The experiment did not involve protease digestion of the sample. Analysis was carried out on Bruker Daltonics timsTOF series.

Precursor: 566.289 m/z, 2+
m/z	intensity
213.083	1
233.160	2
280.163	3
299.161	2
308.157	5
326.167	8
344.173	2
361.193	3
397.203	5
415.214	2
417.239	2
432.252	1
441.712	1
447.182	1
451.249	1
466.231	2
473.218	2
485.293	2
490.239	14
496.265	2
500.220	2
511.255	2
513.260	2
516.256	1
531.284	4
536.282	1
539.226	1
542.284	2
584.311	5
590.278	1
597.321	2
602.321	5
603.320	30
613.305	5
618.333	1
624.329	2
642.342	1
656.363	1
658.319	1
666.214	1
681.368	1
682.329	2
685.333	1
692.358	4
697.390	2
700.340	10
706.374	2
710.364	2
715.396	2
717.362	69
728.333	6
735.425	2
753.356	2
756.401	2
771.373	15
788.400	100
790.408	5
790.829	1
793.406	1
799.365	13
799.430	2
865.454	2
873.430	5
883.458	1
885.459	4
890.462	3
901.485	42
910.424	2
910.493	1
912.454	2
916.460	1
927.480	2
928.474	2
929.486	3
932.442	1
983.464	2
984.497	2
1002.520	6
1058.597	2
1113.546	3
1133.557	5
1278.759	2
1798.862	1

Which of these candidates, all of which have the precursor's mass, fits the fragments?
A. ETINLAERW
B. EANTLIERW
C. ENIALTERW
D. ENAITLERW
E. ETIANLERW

The answer is E. Per candidate, the matched b and y ions number 10 for A, 7 for B, 6 for C, 7 for D and 13 for E.

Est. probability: 99%
Peak identities: 361.193 (y2+), 490.239 (y3+), 603.320 (y4+), 717.362 (y5+), 788.400 (y6+), 901.485 (y7+), 451.249 (y7++), 1002.520 (y8+), 344.173 (b3+), 415.214 (b4+), 642.342 (b6+), 771.373 (b7+), 927.480 (b8+), 473.218 (y3-NH3+), 700.340 (y5-NH3+), 883.458 (y7-H2O+), 984.497 (y8-H2O+), 213.083 (b2-H2O+), 326.167 (b3-H2O+), 397.203 (b4-H2O+), 511.255 (b5-H2O+), 624.329 (b6-H2O+), 753.356 (b7-H2O+)